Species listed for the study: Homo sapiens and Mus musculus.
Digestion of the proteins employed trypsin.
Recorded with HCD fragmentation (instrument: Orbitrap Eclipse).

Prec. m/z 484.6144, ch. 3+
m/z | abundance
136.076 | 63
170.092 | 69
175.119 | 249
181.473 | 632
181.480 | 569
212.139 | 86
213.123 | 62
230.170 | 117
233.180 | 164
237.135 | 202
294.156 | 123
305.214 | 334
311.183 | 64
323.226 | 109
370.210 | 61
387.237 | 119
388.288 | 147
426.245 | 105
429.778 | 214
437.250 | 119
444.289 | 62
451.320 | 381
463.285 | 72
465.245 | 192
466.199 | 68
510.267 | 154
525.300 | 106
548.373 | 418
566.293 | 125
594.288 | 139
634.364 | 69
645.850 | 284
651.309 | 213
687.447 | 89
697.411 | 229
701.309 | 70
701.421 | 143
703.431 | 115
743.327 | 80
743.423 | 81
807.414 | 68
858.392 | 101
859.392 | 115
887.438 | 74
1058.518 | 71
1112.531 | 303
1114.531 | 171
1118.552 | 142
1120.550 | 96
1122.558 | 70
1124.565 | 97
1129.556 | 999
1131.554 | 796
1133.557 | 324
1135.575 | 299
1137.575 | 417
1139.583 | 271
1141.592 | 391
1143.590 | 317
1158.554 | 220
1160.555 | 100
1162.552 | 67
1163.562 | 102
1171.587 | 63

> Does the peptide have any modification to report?
The answer is yes: a TMTpro tag on the N-terminus, carbamidomethylation on C1 and a TMTpro tag on K7.

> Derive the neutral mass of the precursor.
(m/z − 1.00728) × 3 = 1450.821 Da.

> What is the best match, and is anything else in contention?
[TMTpro]-C[Carbamidomethyl]EGPRPK[TMTpro]
How sure: 95%
Other contenders: n/a

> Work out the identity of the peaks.
y2 = 548.373, y1 = 451.320, cleaved tag = 305.214, y5++ = 429.778, b3 = 651.309, b1 = 465.245, b2 = 594.288, a2 = 566.293, a1 = 437.250, y3-NH3 = 687.447, b5-NH3 = 887.438